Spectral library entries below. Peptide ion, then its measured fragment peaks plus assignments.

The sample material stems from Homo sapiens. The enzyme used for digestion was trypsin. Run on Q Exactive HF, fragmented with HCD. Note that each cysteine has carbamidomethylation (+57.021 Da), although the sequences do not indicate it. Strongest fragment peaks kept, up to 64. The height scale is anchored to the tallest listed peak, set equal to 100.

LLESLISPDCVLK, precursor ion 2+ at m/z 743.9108
120.081 38
129.102 28 y1-H2O+
130.065 9
130.086 9 y1-NH3+
136.076 61
143.118 7
147.113 19 y1+
159.092 11
173.129 11
175.119 27
178.054 9
183.149 8
185.092 8
185.165 14
187.144 100
199.180 56 a2+
200.139 8
201.123 48
210.025 13
215.139 21
227.175 39 b2+
229.118 21
232.140 16
233.165 12
243.134 10
262.151 20
284.124 13
296.197 10 int. SLI-H2O
300.062 8
304.021 13
312.155 19 int. LES-H2O
314.207 9 int. SLI
314.674 11
330.166 20 int. LES
345.104 10
356.218 8 b3+
361.183 10
392.182 11
425.240 18 b4-H2O+
443.250 12 b4+
519.295 12 y4+
528.339 7
531.290 8
628.342 59
714.936 9
731.377 29 y6+
752.355 14
758.415 10
779.952 17
791.406 21
818.407 59 y7+
836.493 12
836.992 16
845.447 9
865.440 9
931.492 40 y8+
951.031 9
971.519 7
1008.542 27
1009.042 37
1044.573 10 y9+
1045.567 15
1131.606 17 y10+
1260.653 11 y11+
Probability correct: 99%